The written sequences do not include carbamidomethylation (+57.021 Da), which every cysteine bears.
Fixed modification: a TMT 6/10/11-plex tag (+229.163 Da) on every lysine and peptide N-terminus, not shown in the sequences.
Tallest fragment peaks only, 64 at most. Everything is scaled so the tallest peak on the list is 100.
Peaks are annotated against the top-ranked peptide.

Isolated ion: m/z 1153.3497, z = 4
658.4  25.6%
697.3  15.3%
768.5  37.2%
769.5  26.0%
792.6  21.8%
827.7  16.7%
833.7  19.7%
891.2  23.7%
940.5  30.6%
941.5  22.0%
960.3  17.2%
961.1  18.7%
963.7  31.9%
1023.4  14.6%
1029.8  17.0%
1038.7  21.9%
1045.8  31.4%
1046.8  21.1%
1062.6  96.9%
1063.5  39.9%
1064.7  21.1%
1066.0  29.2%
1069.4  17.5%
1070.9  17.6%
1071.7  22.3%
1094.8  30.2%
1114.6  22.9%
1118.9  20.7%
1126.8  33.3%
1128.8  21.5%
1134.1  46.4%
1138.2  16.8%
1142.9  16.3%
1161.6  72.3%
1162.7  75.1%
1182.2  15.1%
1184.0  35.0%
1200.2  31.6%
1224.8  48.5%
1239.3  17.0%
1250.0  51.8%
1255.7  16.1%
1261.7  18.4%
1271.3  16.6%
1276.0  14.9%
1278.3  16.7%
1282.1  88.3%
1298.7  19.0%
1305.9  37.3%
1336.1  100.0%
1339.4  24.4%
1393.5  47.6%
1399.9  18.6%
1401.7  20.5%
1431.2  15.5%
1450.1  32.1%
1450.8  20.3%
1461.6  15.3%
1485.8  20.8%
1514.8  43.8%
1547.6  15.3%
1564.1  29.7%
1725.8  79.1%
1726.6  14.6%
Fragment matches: [(697.3, "y4"), (768.5, "y5 +A"), (940.5, "y7 +GD"), (1126.8, "y9 +GE"), (1255.7, "y10 +E"), (1045.8, "y16++"), (1142.9, "y18++ +GH"), (1200.2, "y19++ +N[Deamidated]"), (1250.0, "y20++ +V"), (833.7, "y20+++"), (1336.1, "y22++ +GD"), (1450.1, "y24++ +LD"), (1564.1, "y26++ +VE"), (1725.8, "y29++ +PIL"), (658.4, "b4"), (1062.6, "b8"), (1161.6, "b9 +V"), (1162.7, "b29+++"), (1282.1, "b33+++"), (1339.4, "b35+++ +AT"), (1184.0, "y30+++ or b21-H2O++"), (1393.5, "y23++ or b36+++"), (941.5, "y7 13C"), (1063.5, "b8 13C")]
Best match: GEELFTGVVPILVELDGDVN[Deamidated]GHKFSVSGEGEGDATYGK 75% or anything else 25%
Measured neutral mass: 4609.370 Da

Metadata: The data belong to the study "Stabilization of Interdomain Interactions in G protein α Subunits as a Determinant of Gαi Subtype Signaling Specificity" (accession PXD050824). Species of origin: Homo sapiens. Protease for the digest: trypsin. Instrument and fragmentation method: Orbitrap Fusion, CID. Fragments were measured at unit resolution, so match them within 0.5 m/z.